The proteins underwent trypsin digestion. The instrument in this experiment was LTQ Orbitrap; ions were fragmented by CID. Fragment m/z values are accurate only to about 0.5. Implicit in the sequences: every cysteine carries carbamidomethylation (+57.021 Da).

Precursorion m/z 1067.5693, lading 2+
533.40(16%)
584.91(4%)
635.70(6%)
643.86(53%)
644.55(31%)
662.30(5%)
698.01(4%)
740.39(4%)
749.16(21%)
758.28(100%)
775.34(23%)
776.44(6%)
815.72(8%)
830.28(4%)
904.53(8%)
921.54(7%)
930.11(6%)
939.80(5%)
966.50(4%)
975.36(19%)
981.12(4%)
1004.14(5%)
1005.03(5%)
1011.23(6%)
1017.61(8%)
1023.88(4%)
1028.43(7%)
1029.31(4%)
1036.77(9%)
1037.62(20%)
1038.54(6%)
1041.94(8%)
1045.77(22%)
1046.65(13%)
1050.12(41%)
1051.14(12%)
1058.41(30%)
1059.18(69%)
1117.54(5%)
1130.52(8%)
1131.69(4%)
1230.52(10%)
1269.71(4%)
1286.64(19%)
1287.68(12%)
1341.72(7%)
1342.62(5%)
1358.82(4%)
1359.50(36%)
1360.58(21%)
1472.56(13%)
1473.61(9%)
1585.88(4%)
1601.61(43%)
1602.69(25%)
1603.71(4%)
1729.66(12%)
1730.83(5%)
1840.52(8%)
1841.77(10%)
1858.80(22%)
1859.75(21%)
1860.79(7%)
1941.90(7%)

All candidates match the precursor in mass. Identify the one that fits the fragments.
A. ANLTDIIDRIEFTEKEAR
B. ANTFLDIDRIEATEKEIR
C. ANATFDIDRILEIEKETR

(C)
The counts of b and y ions that match are 1 for A, 7 for B and 21 for C.

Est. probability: 99%
Ions assigned: 533.40 [y4], 643.86 [y10^2+], 662.30 [y5], 758.28 [y12^2+ or y6-NH3], 775.34 [y6], 776.44 [y6 isotope], 830.28 [b8-H2O], 904.53 [y7], 975.36 [y16^2+], 1004.14 [b9], 1017.61 [y8], 1058.41 [precursor-H2O^2+], 1117.54 [b10], 1130.52 [y9], 1131.69 [y9 isotope], 1230.52 [b11], 1269.71 [y10-NH3], 1286.64 [y10], 1287.68 [y10 isotope], 1341.72 [b12-H2O], 1359.50 [b12], 1360.58 [b12 isotope], 1472.56 [b13], 1473.61 [b13 isotope], 1601.61 [b14], 1602.69 [b14 isotope], 1729.66 [b15], 1730.83 [b15 isotope], 1841.77 [b16-NH3], 1858.80 [b16], 1859.75 [b16 isotope], 1941.90 [b17-H2O]